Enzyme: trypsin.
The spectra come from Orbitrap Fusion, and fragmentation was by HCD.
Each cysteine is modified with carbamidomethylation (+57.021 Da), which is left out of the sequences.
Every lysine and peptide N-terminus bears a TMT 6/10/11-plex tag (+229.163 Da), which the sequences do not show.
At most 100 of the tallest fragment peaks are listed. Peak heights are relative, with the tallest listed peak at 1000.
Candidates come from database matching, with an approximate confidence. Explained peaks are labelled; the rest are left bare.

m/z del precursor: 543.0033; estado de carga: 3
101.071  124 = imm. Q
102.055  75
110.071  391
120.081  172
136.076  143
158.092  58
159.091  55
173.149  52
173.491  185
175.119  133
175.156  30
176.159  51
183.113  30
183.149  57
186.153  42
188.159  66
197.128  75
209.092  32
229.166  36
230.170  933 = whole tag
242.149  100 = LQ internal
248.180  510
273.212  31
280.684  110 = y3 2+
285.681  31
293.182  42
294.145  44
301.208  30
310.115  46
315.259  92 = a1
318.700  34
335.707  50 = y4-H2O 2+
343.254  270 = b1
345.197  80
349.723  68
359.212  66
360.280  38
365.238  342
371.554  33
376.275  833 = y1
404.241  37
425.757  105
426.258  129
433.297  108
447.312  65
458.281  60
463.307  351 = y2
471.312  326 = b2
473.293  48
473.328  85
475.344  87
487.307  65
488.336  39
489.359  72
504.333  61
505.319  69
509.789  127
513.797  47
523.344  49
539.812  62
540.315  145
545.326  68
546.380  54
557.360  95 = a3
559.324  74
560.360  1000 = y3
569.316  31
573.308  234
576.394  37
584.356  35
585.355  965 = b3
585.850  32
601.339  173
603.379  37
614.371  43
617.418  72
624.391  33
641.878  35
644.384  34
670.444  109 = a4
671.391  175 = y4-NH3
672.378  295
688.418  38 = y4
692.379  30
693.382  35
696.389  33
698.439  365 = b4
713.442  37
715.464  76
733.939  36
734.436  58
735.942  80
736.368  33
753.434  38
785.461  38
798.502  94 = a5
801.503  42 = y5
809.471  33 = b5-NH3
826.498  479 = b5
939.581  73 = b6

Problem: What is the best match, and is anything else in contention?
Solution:
#1 LQNLQLQPSK (99%)